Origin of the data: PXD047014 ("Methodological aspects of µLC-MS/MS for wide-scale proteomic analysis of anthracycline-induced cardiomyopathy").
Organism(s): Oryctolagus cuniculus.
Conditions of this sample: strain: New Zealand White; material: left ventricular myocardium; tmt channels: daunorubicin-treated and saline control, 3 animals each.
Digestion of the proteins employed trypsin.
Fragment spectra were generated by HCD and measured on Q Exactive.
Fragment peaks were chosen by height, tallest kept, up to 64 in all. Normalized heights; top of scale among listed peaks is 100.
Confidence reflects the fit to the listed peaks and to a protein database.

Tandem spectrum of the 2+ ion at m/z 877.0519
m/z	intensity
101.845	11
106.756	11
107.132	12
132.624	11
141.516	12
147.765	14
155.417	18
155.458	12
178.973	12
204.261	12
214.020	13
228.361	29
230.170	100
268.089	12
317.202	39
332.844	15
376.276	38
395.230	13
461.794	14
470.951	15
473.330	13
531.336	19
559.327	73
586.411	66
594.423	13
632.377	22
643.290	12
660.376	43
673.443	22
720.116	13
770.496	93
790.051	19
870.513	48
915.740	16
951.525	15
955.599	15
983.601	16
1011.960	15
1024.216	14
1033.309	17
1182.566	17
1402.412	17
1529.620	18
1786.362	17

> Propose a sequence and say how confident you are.
(+229.16)-SLETPLLPSPLK(+229.16) (almost certain)

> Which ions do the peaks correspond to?
whole tag = 230.170 | b1 = 317.202 | y1 = 376.276 | LPSP internal = 395.230 | a3 = 531.336 | b3 = 559.327 | y3 = 586.411 | a4 = 632.377 | b4 = 660.376 | y4 = 673.443 | y5 = 770.496 | b6 = 870.513 | a7 = 955.599 | b7 = 983.601

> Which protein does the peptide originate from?
Cardiomyopathy associated 5 (CMYA5, A0A5F9D171), residues 2417 to 2428.

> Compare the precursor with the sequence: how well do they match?
Referenced to the computed m/z of 877.0474, the error is +5.1 ppm.

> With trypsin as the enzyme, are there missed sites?
No site was missed.

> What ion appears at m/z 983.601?
m/z 983.601 corresponds to b7, i.e. the first 7 residues (SLETPLL), charge 1+.